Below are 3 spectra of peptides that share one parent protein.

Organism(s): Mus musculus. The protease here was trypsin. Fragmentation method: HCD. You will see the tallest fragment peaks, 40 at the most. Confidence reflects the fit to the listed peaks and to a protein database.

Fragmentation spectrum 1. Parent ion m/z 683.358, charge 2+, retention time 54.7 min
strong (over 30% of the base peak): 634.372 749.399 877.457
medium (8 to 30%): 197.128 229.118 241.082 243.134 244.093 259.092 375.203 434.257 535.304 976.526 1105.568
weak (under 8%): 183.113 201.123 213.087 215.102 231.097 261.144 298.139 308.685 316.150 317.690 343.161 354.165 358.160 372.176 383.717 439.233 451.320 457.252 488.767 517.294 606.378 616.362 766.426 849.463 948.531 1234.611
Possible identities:
  [+304.2071]-ETVDQVEEL: 99%
What each peak is: int(TV-H2O) at 183.113 | int(TV) at 201.123 | int(VD) at 215.102 | int(VE) at 229.118 | int(EE-CO) at 231.097 | int(EE-H2O) at 241.082 | y2-H2O at 243.134 | int(DQ) at 244.093 | int(EE) at 259.092 | y2 at 261.144 | int(TVD-H2O) at 298.139 | int(TVD) at 316.150 | int(VDQ) at 343.161 | int(VEE) at 358.160 | y3-H2O at 372.176 | b1 at 434.257 | b2-H2O at 517.294 | b2 at 535.304 | a3 at 606.378 | b3-H2O at 616.362 | b3 at 634.372 | b4 at 749.399 | a5 at 849.463 | b5 at 877.457 | a6 at 948.531 | b6 at 976.526 | b7 at 1105.568 | b8 at 1234.611

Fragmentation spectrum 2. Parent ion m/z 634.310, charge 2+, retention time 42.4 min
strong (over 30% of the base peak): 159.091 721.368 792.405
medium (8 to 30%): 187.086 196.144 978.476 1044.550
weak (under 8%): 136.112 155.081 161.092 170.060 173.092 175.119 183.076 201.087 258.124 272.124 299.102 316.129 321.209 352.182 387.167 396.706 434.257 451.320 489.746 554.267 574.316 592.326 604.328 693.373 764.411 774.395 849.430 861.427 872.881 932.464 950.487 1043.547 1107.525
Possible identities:
  [+304.2071]-EGTEAWEAA: 99%
What each peak is: immonium W at 159.091 | y2 at 161.092 | int(EA-CO) at 173.092 | int(EA-H2O) at 183.076 | int(EA) at 201.087 | int(AW) at 258.124 | y3-H2O at 272.124 | int(WE) at 316.129 | int(EAW) at 387.167 | b1 at 434.257 | b3-H2O at 574.316 | b3 at 592.326 | a4 at 693.373 | b4 at 721.368 | a5 at 764.411 | b5-H2O at 774.395 | b5 at 792.405 | a6 at 950.487 | b6 at 978.476 | b7 at 1107.525

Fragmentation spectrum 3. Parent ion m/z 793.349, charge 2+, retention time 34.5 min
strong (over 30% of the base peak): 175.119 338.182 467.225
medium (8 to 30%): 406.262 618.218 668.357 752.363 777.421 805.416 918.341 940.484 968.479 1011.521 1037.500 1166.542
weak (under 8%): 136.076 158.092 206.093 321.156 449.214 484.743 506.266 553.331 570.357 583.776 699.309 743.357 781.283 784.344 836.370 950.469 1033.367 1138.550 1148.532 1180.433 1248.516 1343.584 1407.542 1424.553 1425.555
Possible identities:
  [+304.2071]-TFDHYC[+47.9847]EYR: 90%
What each peak is: immonium Y at 136.076 | y1-NH3 at 158.092 | y1 at 175.119 | y2-NH3 at 321.156 | y2 at 338.182 | b1 at 406.262 | y3-H2O at 449.214 | y3 at 467.225 | b5(2+) at 484.743 | b2 at 553.331 | y4 at 618.218 | b3 at 668.357 | a4 at 777.421 | y5 at 781.283 | precursor-H2O(2+) at 784.344 | b4 at 805.416 | y6 at 918.341 | a5 at 940.484 | b5-H2O at 950.469 | b5 at 968.479 | y7 at 1033.367 | y8 at 1180.433 | b7 at 1248.516

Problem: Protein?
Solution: Cytoplasmic dynein 1 heavy chain 1 (Dync1h1, Q9JHU4).